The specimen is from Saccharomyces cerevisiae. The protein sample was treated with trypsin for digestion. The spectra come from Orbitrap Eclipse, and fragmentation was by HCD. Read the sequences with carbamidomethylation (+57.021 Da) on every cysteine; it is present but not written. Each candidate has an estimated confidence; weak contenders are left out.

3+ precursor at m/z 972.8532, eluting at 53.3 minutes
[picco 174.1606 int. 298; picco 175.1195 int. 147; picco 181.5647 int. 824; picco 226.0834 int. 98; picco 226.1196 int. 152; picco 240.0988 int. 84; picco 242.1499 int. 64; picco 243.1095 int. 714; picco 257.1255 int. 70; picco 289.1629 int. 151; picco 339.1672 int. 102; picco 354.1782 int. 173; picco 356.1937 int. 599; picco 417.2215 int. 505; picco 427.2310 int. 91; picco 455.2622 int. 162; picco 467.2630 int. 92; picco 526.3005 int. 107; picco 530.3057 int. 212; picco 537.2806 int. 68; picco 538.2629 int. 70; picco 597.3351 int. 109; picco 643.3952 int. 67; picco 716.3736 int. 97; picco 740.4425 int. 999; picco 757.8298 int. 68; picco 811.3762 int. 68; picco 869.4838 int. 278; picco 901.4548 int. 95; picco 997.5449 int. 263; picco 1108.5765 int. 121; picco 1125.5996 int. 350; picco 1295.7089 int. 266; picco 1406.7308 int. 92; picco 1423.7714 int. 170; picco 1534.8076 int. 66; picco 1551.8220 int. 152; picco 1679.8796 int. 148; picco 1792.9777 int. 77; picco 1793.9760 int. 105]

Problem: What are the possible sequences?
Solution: NQLVAASSPQQLQQQK[Acetyl]QQEPLIQNR
Estimated confidence: firm, 99%

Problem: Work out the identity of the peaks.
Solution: 175.1195 [y1], 226.0834 [b2-NH3], 226.1196 [int. PQ], 242.1499 [int. QL], 243.1095 [b2], 257.1255 [int. QQ], 289.1629 [y2], 339.1672 [b3-NH3], 354.1782 [int. PQQ], 356.1937 [b3], 417.2215 [y3], 427.2310 [int. QQK[Acetyl]], 455.2622 [b4], 467.2630 [int. PQQL], 526.3005 [b5], 530.3057 [y4], 597.3351 [b6], 643.3952 [y5], 740.4425 [y6], 869.4838 [y7], 997.5449 [y8], 1108.5765 [y9-NH3], 1125.5996 [y9], 1295.7089 [y10], 1406.7308 [y11-NH3], 1423.7714 [y11], 1534.8076 [y12-NH3], 1551.8220 [y12], 1679.8796 [y13], 1792.9777 [y14], 1793.9760 [y14+i]

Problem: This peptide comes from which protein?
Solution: Epsin-1 (ENT1, Q12518), residues 321 to 345.

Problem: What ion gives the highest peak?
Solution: The ion y6 accounts for m/z 740.4425: the last 6 residues (PLIQNR), charge 1+.